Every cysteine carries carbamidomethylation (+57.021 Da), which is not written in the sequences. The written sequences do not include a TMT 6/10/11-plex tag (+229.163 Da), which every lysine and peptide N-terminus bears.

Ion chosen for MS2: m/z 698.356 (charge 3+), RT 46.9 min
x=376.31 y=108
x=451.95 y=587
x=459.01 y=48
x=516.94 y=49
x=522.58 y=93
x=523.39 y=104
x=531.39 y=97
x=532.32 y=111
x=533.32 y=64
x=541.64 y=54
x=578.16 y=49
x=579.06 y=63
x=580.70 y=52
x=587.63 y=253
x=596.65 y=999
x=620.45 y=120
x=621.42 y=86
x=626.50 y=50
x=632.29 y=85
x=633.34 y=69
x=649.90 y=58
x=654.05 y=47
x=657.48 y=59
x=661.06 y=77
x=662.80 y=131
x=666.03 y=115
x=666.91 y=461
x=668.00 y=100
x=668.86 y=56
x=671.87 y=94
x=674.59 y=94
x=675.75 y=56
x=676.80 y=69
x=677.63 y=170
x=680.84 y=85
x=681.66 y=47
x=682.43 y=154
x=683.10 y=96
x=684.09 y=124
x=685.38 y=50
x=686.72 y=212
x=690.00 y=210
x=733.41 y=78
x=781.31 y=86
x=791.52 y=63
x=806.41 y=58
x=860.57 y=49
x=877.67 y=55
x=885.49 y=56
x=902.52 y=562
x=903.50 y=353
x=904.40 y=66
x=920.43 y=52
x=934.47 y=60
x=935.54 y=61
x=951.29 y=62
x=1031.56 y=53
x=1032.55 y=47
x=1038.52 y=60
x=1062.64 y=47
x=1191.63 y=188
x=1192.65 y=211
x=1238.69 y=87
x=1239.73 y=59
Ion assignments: 451.95: y9^2+; 531.39: b3; 587.63: b10-18^2+; 596.65: b10^2+; 620.45: y6; 632.29: b4; 671.87: y14-18^2+; 680.84: y14^2+; 733.41: b5; 781.31: b14^2+; 877.67: b7; 902.52: y9; 934.47: b8; 1031.56: y10; 1062.64: b9; 1191.63: b10
Best candidate: GIMTTGSGQEPGQSGTSLR
Estimated probability: 99%
PTMs: only the fixed ones; Monoisotopic mass: 2092.0422 Da; Backbone bonds with an ion: 9 of 18; From protein: Protein mono-ADP-ribosyltransferase PARP10 (PARP10, Q53GL7); Protein positions: 318-336; Precursor neutral mass: 2092.046 Da

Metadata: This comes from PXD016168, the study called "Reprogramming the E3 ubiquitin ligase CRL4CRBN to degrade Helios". The sample analysed here came from Homo sapiens. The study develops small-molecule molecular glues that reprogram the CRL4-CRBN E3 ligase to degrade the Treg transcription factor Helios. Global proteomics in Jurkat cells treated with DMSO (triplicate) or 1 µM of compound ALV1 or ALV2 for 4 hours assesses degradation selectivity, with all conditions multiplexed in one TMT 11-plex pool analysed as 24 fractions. The sample: run type: fraction series; strain: Jurkat; material: cells; health: T-cell acute lymphoblastic leukemia cell line; time: 4 hours; tmt channels: vehicle (DMSO) x3, ALV1 1 µM, ALV2 1 µM; fraction: 8. Protease for the digest: trypsin. Fragmentation was carried out by CID, with Orbitrap Fusion Lumos as the instrument. Expect fragment mass errors of up to 0.5 m/z.